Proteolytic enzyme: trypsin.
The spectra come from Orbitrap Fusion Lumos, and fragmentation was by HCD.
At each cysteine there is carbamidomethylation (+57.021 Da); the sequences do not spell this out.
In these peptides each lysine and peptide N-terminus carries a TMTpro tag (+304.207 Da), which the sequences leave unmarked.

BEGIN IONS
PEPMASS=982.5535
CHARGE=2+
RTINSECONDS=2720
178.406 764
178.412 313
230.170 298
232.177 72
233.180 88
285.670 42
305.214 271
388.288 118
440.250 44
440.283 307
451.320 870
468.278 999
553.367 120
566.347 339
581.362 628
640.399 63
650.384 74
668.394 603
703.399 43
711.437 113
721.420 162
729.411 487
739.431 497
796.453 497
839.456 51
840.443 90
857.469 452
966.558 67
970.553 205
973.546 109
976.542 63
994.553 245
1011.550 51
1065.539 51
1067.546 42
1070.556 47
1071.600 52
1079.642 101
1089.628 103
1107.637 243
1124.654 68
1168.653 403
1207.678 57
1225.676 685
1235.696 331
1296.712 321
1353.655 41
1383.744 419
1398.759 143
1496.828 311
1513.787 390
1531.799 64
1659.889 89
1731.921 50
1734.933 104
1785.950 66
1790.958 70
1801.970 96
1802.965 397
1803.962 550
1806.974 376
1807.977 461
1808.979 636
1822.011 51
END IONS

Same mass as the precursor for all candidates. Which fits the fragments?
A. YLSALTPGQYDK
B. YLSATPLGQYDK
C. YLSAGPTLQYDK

Option C: YLSAGPTLQYDK.

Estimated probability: 99%
Ion assignments: 451.320 -> y1, 566.347 -> y2, 729.411 -> y3, 857.469 -> y4, 970.553 -> y5, 1071.600 -> y6, 1168.653 -> y7, 1225.676 -> y8, 1296.712 -> y9, 1383.744 -> y10, 1496.828 -> y11, 468.278 -> b1, 581.362 -> b2, 668.394 -> b3, 739.431 -> b4, 796.453 -> b5, 994.553 -> b7, 1107.637 -> b8, 1235.696 -> b9, 1398.759 -> b10, 1513.787 -> b11, 839.456 -> y4-H2O, 840.443 -> y4-NH3, 650.384 -> b3-H2O, 721.420 -> b4-H2O, 976.542 -> b7-H2O, 1089.628 -> b8-H2O, 440.283 -> a1, 553.367 -> a2, 640.399 -> a3, 711.437 -> a4, 966.558 -> a7, 1079.642 -> a8, 973.546 -> precursor-H2O²⁺, 440.250 -> int. PTLQ, 305.214 -> tag ion